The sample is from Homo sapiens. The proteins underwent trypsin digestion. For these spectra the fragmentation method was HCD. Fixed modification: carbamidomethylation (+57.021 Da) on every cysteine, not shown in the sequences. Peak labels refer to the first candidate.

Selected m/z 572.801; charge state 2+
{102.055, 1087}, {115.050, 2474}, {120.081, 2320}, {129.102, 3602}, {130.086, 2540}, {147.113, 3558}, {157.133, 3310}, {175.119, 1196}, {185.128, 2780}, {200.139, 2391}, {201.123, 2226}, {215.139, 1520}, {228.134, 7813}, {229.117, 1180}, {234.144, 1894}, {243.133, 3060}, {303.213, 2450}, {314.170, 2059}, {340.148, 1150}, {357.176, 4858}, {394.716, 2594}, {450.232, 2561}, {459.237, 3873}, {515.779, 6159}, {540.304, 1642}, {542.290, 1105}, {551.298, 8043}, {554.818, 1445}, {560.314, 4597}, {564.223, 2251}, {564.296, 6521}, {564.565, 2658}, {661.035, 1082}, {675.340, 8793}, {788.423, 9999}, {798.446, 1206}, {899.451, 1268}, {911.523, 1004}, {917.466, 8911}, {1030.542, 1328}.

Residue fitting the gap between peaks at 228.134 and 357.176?
The distance between the peaks is 129.042, which fits the residue mass of glutamate (E), 129.043.

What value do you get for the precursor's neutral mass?
Taking the proton mass 1.00728 off the m/z and then multiplying by 2 gives 1143.587 Da.

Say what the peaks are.
y1 +K 147.113 | y2 +R 303.213 | y4 +QE 560.314 | y5 +D 675.340 | y6 +L 788.423 | y6(2+) 394.716 | y7 +E 917.466 | y7(2+) 459.237 | y8 +L 1030.542 | y8(2+) 515.779 | b1 +[+43.0058]-A 115.050 | b2 +L 228.134 | b3 +E 357.176 | y1-H2O 129.102 | y1-NH3 130.086 | y7-H2O 899.451 | y7-H2O(2+) 450.232 | a2 200.139 | internal LD-CO 201.123 | internal LE-CO 215.139 | internal LD 229.117 | internal LE 243.133 | E immonium 102.055

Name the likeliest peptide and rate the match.
[+43.0058]-ALELDQERK
Confidence: very high

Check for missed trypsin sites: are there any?
1: after R8.

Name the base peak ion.
m/z 788.423 is due to y6, that is, the last 6 residues (LDQERK), charge 1+.